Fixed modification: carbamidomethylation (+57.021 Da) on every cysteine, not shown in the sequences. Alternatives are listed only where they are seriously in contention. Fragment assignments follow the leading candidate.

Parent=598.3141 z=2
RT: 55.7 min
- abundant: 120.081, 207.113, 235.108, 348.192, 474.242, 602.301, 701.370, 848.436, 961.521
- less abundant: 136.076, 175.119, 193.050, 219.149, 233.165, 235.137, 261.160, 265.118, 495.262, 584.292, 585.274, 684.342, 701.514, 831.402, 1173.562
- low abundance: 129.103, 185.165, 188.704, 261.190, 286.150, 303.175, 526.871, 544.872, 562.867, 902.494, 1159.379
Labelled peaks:
235.11 → b2
848.44 → y7
207.11 → a2
701.37 → y6
602.30 → y5
348.19 → b3
474.24 → y4
961.52 → y8
120.08 → F immonium
233.17 → int. FL-CO
261.16 → int. FL
585.27 → y5-NH3
175.12 → y1
684.34 → y6-NH3
495.26 → b4
303.18 → y2
286.15 → y2-NH3
Plausible peptides:
* SFLFVQGNQR - 0.99
Modifications: none | Precursor error: -0.8 ppm | Share of listed intensity explained: 87% | Bond coverage: 7 of 9 | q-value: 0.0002 | Source protein: Collagen alpha-3(IV) chain (COL4A3, Q01955) | Position in protein: 1472-1481 | Species: Homo sapiens | Residues the ladder does not order: S1-F2, G7-N8

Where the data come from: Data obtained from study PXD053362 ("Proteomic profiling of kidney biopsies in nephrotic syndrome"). The sample was prepared from Homo sapiens. Kidney biopsies from children and adults with idiopathic nephrotic syndrome, classified as minimal change disease or focal segmental glomerulosclerosis across three age groups, were laser-microdissected into glomeruli and tubulointerstitium and analysed by label-free proteomics. The aim was to find proteomic patterns related to histological pattern and age. Recorded for this sample: material: laser-microdissected kidney biopsy tissue (FFPE); clinical group: idiopathic nephrotic syndrome. For digestion, trypsin was used. MS instrument: Orbitrap Exploris 480 | fragmentation: HCD.